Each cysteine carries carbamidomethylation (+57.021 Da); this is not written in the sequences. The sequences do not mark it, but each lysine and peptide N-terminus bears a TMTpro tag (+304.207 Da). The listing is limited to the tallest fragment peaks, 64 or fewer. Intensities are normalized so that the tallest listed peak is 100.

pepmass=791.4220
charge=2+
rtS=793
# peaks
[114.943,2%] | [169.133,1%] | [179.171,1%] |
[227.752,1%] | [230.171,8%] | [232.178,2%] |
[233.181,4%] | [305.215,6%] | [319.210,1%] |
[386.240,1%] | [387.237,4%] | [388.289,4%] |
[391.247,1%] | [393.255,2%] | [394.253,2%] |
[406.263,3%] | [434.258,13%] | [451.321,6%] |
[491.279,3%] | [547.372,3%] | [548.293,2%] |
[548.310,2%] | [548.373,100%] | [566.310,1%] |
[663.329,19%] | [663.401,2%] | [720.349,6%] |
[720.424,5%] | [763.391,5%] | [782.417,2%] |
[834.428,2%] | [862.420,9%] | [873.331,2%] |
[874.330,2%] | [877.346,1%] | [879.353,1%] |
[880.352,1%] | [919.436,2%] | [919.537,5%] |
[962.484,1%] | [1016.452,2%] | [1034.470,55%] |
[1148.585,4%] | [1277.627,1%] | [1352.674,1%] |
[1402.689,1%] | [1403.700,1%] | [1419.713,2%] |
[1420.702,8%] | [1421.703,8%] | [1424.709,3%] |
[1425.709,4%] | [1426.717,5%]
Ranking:
1) EGGDGAAGDPK | 99%
Modified residues: only the fixed ones; Molecular formula: C54[13C]14H110N14[15N]4O24; Calculated monoisotopic mass: 1580.8291 Da; Share of listed intensity explained: 71%; Bond coverage: 8 of 10; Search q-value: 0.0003; Organism: Homo sapiens; Order taken from the database: G3-D4
Peak annotations:
- y(2), 548.373
- b(9), 1034.470
- b(4), 663.329
- b(1), 434.258
- b(7), 862.420
- tag ion, 305.215
- y(1), 451.321
- b(5), 720.349
- y(4), 720.424
- y(10), 1148.585
- b(2), 491.279
- a(1), 406.263
- prec-H2O 2+, 782.417
- b(9)-H2O, 1016.452
- b(8), 919.436
- y(3), 663.401
- a(7), 834.428

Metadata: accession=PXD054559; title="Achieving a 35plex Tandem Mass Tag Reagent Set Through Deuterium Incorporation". Origin (species): Homo sapiens. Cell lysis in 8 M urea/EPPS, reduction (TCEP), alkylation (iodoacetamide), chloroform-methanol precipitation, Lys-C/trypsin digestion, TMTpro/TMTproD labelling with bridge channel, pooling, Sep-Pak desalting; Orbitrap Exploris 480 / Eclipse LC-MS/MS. The sample: material: cells. Proteins were proteolysed with trypsin. These are HCD spectra.